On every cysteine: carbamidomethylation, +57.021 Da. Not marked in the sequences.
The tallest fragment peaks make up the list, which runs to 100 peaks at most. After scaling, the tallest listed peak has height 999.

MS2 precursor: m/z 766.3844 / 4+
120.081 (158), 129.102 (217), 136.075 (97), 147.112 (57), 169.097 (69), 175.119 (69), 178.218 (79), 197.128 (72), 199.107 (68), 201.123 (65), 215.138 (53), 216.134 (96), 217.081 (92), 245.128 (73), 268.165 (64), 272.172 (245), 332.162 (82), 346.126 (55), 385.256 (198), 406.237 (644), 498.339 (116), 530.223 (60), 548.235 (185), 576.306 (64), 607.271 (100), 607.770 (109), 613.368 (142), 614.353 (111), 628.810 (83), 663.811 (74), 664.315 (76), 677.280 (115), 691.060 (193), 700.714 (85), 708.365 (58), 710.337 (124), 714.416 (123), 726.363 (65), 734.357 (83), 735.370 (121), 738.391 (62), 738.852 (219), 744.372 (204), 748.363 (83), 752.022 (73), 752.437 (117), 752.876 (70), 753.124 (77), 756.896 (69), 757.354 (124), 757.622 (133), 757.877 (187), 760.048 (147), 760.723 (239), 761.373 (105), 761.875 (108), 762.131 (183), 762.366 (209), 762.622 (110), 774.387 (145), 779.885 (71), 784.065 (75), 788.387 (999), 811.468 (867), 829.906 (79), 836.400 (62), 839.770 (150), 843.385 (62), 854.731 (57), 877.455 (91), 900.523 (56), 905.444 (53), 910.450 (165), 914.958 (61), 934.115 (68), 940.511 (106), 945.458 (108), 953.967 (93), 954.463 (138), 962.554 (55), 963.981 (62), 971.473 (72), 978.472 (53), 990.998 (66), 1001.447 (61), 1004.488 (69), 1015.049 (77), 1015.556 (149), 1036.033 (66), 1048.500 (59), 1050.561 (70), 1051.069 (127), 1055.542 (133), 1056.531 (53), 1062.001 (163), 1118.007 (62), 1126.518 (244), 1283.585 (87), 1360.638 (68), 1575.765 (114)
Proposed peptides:
1) SKPQDTADKDAVYGVPFSTDEPTDIIPR (0.90)
Mods: none
Calculated monoisotopic mass: 3061.4880 Da
Error: +6.7 ppm
Explained intensity: 56%
Bond coverage: 18 of 27
Assigned peaks: immonium F 120.081 | immonium Y 136.075 | y1 175.119 | internal-VP 197.128 | b2-NH3 199.107 | b2 216.134 | internal-DT 217.081 | internal-PF 245.128 | y2 272.172 | internal-PFS 332.162 | internal-TDE 346.126 | y3 385.256 | y7^2 406.237 | y4 498.339 | internal-PFSTD 548.235 | y5 613.368 | b12^2 628.810 | internal-PFSTDE 677.280 | b13^2 710.337 | y6 714.416 | y13-H2O^2 735.370 | b14^2 738.852 | y13^2 744.372 | parent-H2O^4 761.875 | parent-H2O^4 M+1 762.131 | b15^2 788.387 | y7 811.468 | b8 843.385 | b17^2 910.450 | y8 940.511 | b18-NH3^2 945.458 | b18^2 953.967 | b18^2 M+1 954.463 | b9 971.473 | b19^2 1004.488 | y9 1055.542 | b20^2 1062.001 | b21-NH3^2 1118.007 | b21^2 1126.518 | b15 1575.765

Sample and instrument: Recorded for this sample: run type: standard. Fragmentation by HCD. No biological sample was used; the peptides were synthesised.